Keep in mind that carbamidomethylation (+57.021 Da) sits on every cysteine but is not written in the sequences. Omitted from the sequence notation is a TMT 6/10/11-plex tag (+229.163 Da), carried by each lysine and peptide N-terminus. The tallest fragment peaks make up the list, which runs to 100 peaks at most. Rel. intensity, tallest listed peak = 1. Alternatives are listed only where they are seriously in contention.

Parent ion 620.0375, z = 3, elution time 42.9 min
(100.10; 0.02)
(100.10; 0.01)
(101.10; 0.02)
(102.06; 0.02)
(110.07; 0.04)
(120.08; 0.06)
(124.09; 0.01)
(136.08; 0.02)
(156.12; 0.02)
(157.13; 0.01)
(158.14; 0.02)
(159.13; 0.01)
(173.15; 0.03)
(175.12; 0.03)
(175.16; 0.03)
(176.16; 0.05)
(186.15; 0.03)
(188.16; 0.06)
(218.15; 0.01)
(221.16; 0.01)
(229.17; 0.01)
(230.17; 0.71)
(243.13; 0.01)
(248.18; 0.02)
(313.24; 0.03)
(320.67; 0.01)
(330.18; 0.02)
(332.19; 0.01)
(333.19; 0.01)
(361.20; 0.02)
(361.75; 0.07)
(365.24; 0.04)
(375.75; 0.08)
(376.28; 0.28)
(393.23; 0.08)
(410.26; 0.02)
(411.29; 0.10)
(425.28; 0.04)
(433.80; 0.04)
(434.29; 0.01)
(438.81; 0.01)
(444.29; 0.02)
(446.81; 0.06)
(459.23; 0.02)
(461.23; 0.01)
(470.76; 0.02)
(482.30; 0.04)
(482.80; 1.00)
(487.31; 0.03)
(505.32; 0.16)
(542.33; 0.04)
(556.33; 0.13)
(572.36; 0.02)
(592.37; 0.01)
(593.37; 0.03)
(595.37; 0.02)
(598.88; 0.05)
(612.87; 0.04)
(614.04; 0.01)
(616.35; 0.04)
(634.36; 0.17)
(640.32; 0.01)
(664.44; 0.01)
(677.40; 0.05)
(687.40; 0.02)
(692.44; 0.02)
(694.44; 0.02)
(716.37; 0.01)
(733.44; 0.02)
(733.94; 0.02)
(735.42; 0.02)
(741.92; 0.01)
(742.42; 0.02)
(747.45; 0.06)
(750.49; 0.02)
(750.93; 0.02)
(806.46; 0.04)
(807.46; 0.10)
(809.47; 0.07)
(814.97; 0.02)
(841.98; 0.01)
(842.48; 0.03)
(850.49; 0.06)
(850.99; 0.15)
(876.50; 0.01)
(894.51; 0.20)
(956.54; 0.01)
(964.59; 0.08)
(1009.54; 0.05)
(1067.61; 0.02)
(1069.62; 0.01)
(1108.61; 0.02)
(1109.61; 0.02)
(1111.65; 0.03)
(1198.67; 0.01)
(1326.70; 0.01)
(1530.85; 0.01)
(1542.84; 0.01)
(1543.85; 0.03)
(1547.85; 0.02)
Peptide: YKVDFIEEK (0.99)
Chemical formula: C79[13C]12H143N14[15N]3O23; Calculated monoisotopic mass: 1857.0856 Da; Precursor mass error: +2.7 ppm; Share of listed intensity explained: 65%; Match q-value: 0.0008; Protein: Large ribosomal subunit protein mL39 (Mrpl39, Q9JKF7); Residues: 232-240; Organism: Mus musculus; Measured neutral mass: 1857.091 Da; Order not fixed by the main ion series: none
Fragment assignments: 102.06 is Imm-E; 120.08 is Imm-F; 136.08 is Imm-Y; 230.17 is intact tag; 243.13 is internal IE; 365.24 is a1; 375.75 is b2++; 376.28 is y1; 393.23 is b1; 425.28 is b3++; 482.80 is b4++; 487.31 is y2-H2O; 505.32 is y2; 556.33 is b5++; 572.36 is internal KVD; 612.87 is b6++; 614.04 is parent-H2O+++; 616.35 is y3-H2O; 634.36 is y3; 677.40 is b7++; 733.44 is y8++; 733.94 is y8++ M+1; 741.92 is b8++; 742.42 is b8++ M+1; 747.45 is y4; 750.49 is b2; 876.50 is y5-H2O; 894.51 is y5; 964.59 is b4; 1009.54 is y6; 1108.61 is y7; 1109.61 is y7 M+1; 1111.65 is b5

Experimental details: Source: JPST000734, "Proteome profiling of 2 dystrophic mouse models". The sample analysed here came from Mus musculus. Conditions of this sample: strain: C57BL/6 background; material: tibialis anterior muscle; health: mixed: healthy and Duchenne muscular dystrophy models; time: 16 weeks of age; multiplexed genotypes: wild type, mdx, mdx52 (3 mice each); fraction: IEF fraction 71. Protease for the digest: trypsin. Spectra were acquired by HCD fragmentation; the instrument was Q Exactive.